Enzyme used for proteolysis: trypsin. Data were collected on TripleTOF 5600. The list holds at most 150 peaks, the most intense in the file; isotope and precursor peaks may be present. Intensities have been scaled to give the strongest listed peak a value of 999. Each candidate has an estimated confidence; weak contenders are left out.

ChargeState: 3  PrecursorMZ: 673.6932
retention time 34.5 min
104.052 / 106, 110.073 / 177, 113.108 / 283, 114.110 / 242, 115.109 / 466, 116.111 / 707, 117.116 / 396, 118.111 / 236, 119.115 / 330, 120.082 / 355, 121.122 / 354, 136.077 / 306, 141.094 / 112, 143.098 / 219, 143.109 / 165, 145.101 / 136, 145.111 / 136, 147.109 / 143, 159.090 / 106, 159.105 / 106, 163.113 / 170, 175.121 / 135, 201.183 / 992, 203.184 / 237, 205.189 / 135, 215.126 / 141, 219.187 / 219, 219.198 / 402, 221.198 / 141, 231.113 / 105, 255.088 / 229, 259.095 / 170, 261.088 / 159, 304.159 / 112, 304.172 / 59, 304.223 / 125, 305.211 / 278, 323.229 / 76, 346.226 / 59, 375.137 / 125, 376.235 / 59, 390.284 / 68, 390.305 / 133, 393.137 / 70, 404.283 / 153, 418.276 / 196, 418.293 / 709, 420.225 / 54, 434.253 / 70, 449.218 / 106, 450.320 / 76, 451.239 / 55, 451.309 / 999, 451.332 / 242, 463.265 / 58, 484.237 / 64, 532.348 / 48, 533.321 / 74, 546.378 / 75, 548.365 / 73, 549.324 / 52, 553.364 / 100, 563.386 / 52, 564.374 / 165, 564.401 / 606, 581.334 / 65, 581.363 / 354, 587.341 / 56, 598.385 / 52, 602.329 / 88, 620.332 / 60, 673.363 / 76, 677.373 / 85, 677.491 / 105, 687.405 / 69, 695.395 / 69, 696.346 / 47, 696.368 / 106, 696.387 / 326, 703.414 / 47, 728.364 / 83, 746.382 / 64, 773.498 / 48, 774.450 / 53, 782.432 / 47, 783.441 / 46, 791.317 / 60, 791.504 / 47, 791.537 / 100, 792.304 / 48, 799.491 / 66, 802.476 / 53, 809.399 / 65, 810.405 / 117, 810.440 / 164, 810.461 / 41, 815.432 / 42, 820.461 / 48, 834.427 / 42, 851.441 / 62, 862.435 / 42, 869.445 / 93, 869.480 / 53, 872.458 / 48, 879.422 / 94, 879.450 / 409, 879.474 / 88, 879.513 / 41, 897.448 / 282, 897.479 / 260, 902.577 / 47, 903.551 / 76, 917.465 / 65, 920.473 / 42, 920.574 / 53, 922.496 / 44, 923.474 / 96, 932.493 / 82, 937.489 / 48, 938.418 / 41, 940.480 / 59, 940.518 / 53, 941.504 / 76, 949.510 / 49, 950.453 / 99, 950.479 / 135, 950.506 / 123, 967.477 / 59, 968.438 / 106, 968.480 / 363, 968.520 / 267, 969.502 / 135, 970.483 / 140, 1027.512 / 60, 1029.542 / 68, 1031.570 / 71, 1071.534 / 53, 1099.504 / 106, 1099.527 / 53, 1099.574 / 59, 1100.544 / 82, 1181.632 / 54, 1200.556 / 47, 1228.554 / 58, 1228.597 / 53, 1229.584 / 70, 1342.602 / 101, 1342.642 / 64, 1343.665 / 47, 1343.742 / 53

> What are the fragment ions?
564.40: y2; 677.49: y3; 791.54: y4; 920.57: y5; 418.29: b1; 581.36: b2; 696.39: b3; 810.44: b4; 897.45: b5; 968.48: b6; 1099.53: b7; 1228.60: b8; 1342.64: b9; 902.58: y5-H2O; 903.55: y5-NH3; 879.45: b5-H2O; 950.48: b6-H2O; 390.31: a1; 553.36: a2; 782.43: a4; 375.14: internal MEN; 104.05: imm(M); 136.08: imm(Y); 305.21: intact tag; 113.11: reporter; 114.11: reporter; 115.11: reporter; 116.11: reporter; 117.12: reporter; 118.11: reporter; 119.12: reporter; 121.12: reporter; 783.44: a4 isotope

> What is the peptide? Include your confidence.
(+304.21)-LYDNSAMENLLK(+304.21)
ID confidence: confident, 99%

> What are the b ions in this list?
b1, b2, b3, b4, b5, b6, b7, b8 and b9.

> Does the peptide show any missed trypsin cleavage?
Count: 0.

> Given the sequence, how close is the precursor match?
Since the calculated m/z is 673.7062, the error works out to -19.3 ppm.